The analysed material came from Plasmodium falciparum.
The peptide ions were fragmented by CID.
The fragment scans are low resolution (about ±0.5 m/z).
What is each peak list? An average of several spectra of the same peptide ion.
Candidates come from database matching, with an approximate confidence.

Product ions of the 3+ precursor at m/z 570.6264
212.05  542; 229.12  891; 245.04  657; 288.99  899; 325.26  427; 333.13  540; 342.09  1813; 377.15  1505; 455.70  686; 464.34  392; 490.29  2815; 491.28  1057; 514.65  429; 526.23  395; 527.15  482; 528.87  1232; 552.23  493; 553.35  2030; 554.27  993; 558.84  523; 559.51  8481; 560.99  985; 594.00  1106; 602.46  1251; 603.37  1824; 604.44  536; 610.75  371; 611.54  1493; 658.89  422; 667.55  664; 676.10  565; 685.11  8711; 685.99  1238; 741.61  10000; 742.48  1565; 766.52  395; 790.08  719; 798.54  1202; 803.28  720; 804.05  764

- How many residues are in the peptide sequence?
  The peptide is 14 residues long.

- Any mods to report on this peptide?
  None.

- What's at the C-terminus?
  That is lysine (K).

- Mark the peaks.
  741.61: y12^2+ | 685.11: y11^2+ | 490.29: y4 | 603.37: y5 | 342.09: b3 | 377.15: y3 | 611.54: y10^2+ | 602.46: y10-18^2+ or b10-17^2+ | 798.54: y13^2+ | 491.28: y4 isotope | 229.12: b2 | 667.55: b11^2+ | 212.05: b2-17 | 604.44: y5 isotope | 766.52: y6 | 610.75: b10^2+

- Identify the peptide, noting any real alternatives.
  NNLFHFGNYLITEK (0.99)

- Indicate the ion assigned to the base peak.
  You are looking at y12^2+ at m/z 741.61, which corresponds to the last 12 residues (LFHFGNYLITEK), charge 2+.

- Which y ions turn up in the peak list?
  y3, y4, y5, y6, y10, y11, y12 and y13.